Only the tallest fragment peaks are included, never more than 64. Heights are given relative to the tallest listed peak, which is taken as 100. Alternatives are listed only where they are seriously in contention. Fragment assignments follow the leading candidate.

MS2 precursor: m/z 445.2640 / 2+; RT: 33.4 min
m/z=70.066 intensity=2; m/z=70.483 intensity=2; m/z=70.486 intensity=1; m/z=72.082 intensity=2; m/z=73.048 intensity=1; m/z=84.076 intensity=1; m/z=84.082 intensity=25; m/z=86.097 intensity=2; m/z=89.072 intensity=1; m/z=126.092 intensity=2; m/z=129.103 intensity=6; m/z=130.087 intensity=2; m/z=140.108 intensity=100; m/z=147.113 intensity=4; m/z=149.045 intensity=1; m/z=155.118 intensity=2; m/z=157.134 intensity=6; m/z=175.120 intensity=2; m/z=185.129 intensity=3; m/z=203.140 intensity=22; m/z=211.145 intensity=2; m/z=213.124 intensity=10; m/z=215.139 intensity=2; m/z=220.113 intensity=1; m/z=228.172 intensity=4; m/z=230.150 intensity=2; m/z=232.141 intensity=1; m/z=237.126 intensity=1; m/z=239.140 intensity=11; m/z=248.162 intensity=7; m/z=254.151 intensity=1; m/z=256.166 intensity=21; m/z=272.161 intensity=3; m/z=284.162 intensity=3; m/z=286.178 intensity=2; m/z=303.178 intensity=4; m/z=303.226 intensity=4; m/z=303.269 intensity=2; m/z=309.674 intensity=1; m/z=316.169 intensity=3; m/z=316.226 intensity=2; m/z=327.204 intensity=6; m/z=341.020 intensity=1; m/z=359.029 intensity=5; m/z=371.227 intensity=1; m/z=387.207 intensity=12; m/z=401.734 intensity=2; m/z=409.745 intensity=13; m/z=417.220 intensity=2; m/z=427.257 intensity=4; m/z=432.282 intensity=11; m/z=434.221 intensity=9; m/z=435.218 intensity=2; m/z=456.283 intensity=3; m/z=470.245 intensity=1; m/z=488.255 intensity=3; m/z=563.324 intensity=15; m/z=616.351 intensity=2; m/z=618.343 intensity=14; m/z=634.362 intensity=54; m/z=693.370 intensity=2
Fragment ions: 147.11 is y1 | 248.16 is y2 | 432.28 is y3 | 563.32 is y4 | 634.36 is y5 | 409.75 is y6^2 | 256.17 is b2 | 327.20 is b3 | 129.10 is y1-18 | 130.09 is y1-17 | 230.15 is y2-18 | 616.35 is y5-18 | 239.14 is b2-17 | 228.17 is a2 | 387.21 is int(K(prop)AM) | 417.22 is int(MK(prop)T) | 488.26 is int(AMK(prop)T) | 84.08 is immonium K-17
Leading candidate: AK(prop)AMK(prop)TK
ID confidence: strong
Mods: propionylation on K2 and propionylation on K5
Elemental formula: C39H72N10O11S
Monoisotopic mass: 888.5103 Da
Explained intensity: 46%
Bond coverage: 6 of 6
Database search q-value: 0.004
Protein's organism: Homo sapiens
Precursor neutral mass: 888.513 Da
Residues the ladder does not order: none

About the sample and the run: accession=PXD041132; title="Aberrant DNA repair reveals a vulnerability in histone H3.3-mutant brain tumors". Species sampled: Homo sapiens. Sample conditions: strain: U2OS; material: cells (histone gel bands from total extract). Digestion protease: trypsin. Mass spectrometer Q Exactive HF, fragmentation HCD.